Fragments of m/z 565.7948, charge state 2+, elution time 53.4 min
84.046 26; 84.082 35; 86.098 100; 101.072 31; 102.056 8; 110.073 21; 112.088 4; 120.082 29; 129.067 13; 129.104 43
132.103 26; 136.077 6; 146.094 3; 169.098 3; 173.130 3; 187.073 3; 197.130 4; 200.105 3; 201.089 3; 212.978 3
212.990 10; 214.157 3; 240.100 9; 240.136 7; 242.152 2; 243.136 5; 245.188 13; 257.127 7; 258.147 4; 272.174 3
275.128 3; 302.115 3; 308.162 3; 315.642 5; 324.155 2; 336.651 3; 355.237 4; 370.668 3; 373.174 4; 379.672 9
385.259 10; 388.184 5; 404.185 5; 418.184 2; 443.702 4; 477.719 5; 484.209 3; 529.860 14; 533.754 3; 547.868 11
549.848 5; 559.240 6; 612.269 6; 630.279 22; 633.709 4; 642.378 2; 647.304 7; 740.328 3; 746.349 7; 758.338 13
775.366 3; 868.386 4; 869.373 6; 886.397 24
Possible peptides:
#1 KEDEGAQQLL, 99%
Elemental formula: C47H79N13O19; Calculated mass: 1129.5615 Da; Precursor mass error: +12.0 ppm; Cleavages seen: 7 of 9; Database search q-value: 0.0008; Organism: Homo sapiens; Residues whose order the peaks leave open: K1-E2, E4-G5
Labelled peaks:
84.046 26 "immonium E-H2O"; 84.082 35 "immonium K-NH3"; 86.098 100 "immonium L/I"; 101.072 31 "immonium Q"; 102.056 8 "immonium E"; 110.073 21 "n/a"; 112.088 4 "n/a"; 120.082 29 "n/a"; 129.067 13 "internal GA"; 129.104 43 "n/a"
132.103 26 "y1"; 136.077 6 "n/a"; 146.094 3 "n/a"; 169.098 3 "n/a"; 173.130 3 "n/a"; 187.073 3 "internal EG"; 197.130 4 "n/a"; 200.105 3 "internal AQ"; 201.089 3 "n/a"; 212.978 3 "n/a"
212.990 10 "n/a"; 214.157 3 "internal QL-CO"; 240.100 9 "n/a"; 240.136 7 "b2-H2O"; 242.152 2 "internal QL"; 243.136 5 "n/a"; 245.188 13 "y2"; 257.127 7 "internal QQ"; 258.147 4 "b2"; 272.174 3 "n/a"
275.128 3 "n/a"; 302.115 3 "n/a"; 308.162 3 "n/a"; 315.642 5 "b6++"; 324.155 2 "n/a"; 336.651 3 "n/a"; 355.237 4 "y3-H2O"; 370.668 3 "b7-H2O++"; 373.174 4 "b3"; 379.672 9 "b7++"
385.259 10 "n/a"; 388.184 5 "n/a"; 404.185 5 "n/a"; 418.184 2 "n/a"; 443.702 4 "b8++"; 477.719 5 "n/a"; 484.209 3 "b4-H2O"; 529.860 14 "n/a"; 533.754 3 "n/a"; 547.868 11 "n/a"
549.848 5 "n/a"; 559.240 6 "b5"; 612.269 6 "b6-H2O"; 630.279 22 "b6"; 633.709 4 "n/a"; 642.378 2 "n/a"; 647.304 7 "n/a"; 740.328 3 "b7-H2O"; 746.349 7 "n/a"; 758.338 13 "b7"
775.366 3 "n/a"; 868.386 4 "b8-H2O"; 869.373 6 "b8-NH3"; 886.397 24 "b8"

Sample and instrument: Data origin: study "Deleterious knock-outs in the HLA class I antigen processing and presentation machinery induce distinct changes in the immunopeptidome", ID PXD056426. Taxon: Homo sapiens. Sample details: strain: HAP1; material: cultured cells; extract: HLA class I immunopeptides (W6/32 immunoprecipitation). Sample preparation did not include digestion with a protease. The mass spectrometer used was Q Exactive HF, with HCD as the fragmentation method.